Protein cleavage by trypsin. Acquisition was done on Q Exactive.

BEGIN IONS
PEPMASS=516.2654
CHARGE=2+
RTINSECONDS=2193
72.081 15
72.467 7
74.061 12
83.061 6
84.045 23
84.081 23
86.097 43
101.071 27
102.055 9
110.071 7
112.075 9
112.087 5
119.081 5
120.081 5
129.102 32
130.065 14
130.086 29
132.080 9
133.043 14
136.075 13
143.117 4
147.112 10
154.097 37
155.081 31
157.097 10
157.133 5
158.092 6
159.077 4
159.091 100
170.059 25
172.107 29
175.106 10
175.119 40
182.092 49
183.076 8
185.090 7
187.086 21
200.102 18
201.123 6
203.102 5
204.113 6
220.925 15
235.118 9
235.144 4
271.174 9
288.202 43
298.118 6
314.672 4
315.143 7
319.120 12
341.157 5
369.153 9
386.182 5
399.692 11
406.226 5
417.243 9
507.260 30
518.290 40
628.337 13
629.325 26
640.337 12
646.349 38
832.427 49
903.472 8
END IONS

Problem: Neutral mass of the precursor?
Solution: 1030.516 Da. Working: subtract the proton mass 1.00728 from the m/z, then multiply by 2.

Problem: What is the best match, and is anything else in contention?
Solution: QAWQTELR
Probability correct: 99%
Runners-up: none in contention

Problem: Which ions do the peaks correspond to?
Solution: 159.09 imm. W, 182.09 b2-H2O, 832.43 y6, 288.20 y2, 86.10 imm. L/I, 518.29 y4, 175.12 y1, 646.35 y5, 507.26 parent-H2O^2, 172.11 a2, 101.07 a1, 629.33 y5-NH3, 84.05 imm. E-H2O, 200.10 b2, 628.34 y5-H2O, 74.06 imm. T, 271.17 y2-NH3, 417.24 y3, 369.15 b3-NH3, 102.06 imm. E, 183.08 b2-NH3, 903.47 y7, 315.14 internal WQ, 158.09 y1-NH3, 112.09 imm. R-NH3, 386.18 b3, 314.67 y5-H2O^2

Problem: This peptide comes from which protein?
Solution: Predicted DNA-binding protein ribbon-helix-helix domain-containing protein (NITMOv2_3054, A0A0K2GES8), residues 53 to 60.

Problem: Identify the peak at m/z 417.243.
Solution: The annotation at m/z 417.243 is y3, which stands for the last 3 residues (ELR), charge 1+.

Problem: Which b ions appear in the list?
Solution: b2 and b3.